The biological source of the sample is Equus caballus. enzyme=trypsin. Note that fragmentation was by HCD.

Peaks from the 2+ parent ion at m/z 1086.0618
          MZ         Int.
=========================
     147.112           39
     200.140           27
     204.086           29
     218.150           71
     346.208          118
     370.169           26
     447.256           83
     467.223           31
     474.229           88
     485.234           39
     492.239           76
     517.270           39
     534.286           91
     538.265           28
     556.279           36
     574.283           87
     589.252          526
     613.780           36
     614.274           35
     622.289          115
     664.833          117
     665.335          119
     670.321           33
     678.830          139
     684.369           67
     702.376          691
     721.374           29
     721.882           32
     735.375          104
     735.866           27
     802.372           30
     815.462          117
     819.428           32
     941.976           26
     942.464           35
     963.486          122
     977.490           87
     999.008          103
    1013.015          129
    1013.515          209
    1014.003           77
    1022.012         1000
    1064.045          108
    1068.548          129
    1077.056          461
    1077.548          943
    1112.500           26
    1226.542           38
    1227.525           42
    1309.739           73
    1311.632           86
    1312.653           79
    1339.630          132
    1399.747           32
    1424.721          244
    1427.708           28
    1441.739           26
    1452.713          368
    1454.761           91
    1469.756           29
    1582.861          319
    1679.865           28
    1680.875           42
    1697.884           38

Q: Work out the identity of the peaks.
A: {"147.112": "y1 +K", "218.150": "y2 +A", "346.208": "y4 +GA", "447.256": "y5 +T", "534.286": "y6 +S", "702.376": "y8 +PA", "815.462": "y9 +I", "1582.861": "y17", "1697.884": "y18 +D", "474.229": "b3 +MWR", "589.252": "b4 +D", "802.372": "b6 +GR", "622.289": "b11 2+", "678.830": "b12 2+ +I", "1469.756": "b13 +I", "735.375": "b13 2+", "819.428": "b15 2+ +PA", "941.976": "b18 2+ +STG", "977.490": "b19 2+ +A", "1013.015": "b20 2+ +A", "200.140": "y2-H2O", "517.270": "y6-NH3", "684.369": "y8-H2O", "1679.865": "y18-H2O", "1680.875": "y18-NH3", "1112.500": "b10-NH3", "1226.542": "b11-NH3", "613.780": "b11-NH3 2+", "1339.630": "b12-NH3", "670.321": "b12-NH3 2+", "1452.713": "b13-NH3", "1441.739": "a13", "1077.056": "precursor-H2O 2+", "1077.548": "precursor-NH3 2+", "485.234": "internal PASTGA", "1013.515": "b20 2+ 13C"}

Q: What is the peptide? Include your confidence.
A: MWRDGRGAAQNIIPASTGAAK [99%]

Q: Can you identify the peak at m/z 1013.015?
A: Peak at m/z 1013.015, assigned b20 2+: the first 20 residues (MWRDGRGAAQNIIPASTGAA), charge 2+.

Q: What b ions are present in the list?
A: b3, b4, b6, b11, b12, b13, b15, b18, b19 and b20.

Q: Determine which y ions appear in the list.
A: y1, y2, y4, y5, y6, y8, y9, y17 and y18.

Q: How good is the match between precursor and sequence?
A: By calculation the m/z is 1086.0606, which means an error of +1.1 ppm.